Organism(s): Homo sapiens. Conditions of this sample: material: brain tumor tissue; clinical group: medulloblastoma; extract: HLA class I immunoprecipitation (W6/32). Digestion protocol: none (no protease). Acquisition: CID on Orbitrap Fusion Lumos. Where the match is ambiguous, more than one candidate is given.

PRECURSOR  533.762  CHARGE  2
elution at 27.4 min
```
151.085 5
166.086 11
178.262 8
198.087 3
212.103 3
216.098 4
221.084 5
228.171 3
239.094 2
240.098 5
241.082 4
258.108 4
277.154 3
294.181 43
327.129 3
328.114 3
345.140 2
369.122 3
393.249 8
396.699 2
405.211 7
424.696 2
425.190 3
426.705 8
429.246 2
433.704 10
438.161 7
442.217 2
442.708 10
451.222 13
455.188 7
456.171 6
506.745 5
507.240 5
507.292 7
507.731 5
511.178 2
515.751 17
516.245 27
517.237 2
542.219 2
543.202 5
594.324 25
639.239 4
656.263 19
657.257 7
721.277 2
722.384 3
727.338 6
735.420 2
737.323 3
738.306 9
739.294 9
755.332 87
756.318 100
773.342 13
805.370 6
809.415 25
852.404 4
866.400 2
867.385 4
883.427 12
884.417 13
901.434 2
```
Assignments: 166.086 (y1), 294.181 (y2), 393.249 (y3), 507.292 (y4), 594.324 (y5), 722.384 (y6), 809.415 (y7), 405.211 (y7^2), 258.108 (b2), 345.140 (b3), 773.342 (b7), 901.434 (b8), 451.222 (b8^2), 277.154 (y2-NH3), 396.699 (y7-NH3^2), 240.098 (b2-H2O), 241.082 (b2-NH3), 327.129 (b3-H2O), 328.114 (b3-NH3), 455.188 (b4-H2O), 456.171 (b4-NH3), 542.219 (b5-H2O), 543.202 (b5-NH3), 656.263 (b6-H2O), 755.332 (b7-H2O), 756.318 (b7-NH3), 883.427 (b8-H2O), 884.417 (b8-NH3), 442.217 (b8-H2O^2), 442.708 (b8-NH3^2), 198.087 (int. SQ-H2O), 216.098 (int. SQ), 228.171 (int. VK), 429.246 (int. SNVK)
Peptide matches:
1) QESQSNVKF | 99%
Modified residues: none; Elemental formula: C45H71N13O17; Monoisotopic mass: 1065.5091 Da; Intensity explained: 72%; Cleavages seen: 7 of 8; From protein: Tensin-2 (TNS2, Q63HR2); Species: Homo sapiens; Precursor neutral mass: 1065.509 Da; Residues the ladder does not order: Q1-E2